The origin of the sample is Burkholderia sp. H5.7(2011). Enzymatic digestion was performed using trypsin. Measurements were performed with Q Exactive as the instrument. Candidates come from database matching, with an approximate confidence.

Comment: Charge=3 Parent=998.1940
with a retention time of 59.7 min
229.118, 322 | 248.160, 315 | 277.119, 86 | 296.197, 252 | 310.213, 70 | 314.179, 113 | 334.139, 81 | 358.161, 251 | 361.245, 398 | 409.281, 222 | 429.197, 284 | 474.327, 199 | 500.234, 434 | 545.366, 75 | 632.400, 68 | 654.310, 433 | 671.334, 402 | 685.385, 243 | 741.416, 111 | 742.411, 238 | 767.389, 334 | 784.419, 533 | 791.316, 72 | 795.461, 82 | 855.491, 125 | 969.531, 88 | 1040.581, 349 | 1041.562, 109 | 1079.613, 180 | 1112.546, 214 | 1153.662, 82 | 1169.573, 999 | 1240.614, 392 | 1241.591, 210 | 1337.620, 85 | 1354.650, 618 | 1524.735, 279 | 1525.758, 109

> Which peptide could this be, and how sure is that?
DLEAAK(carb)IPVVLFEGINAGDSDYSAIITK 90%

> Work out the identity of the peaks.
* 229.118 = b2
* 248.160 = y2
* 277.119 = internal FE
* 296.197 = internal PVV
* 310.213 = internal IPV
* 334.139 = internal FEG
* 358.161 = b3
* 361.245 = y3
* 409.281 = internal IPVV
* 429.197 = b4
* 474.327 = y4
* 500.234 = b5
* 545.366 = y5
* 632.400 = y6
* 654.310 = b6-NH3
* 671.334 = b6
* 767.389 = b7-NH3
* 784.419 = b7
* 795.461 = y7
* 1079.613 = b10
* 1112.546 = y10
* 1169.573 = y11
* 1240.614 = y12
* 1337.620 = y13-NH3
* 1354.650 = y13
* 1524.735 = y15

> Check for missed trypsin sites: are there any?
No missed cleavages.

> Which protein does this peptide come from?
Branched-chain amino acid ABC transporter substrate-binding protein (C5615_24070, A0A2S8IKI6, Burkholderia cepacia), residues 187 to 214 (other genes whose proteins hold it: 7).

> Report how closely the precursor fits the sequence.
Computed m/z 998.1886, giving +5.4 ppm error.

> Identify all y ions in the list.
y2, y3, y4, y5, y6, y7, y10, y11, y12, y13 and y15.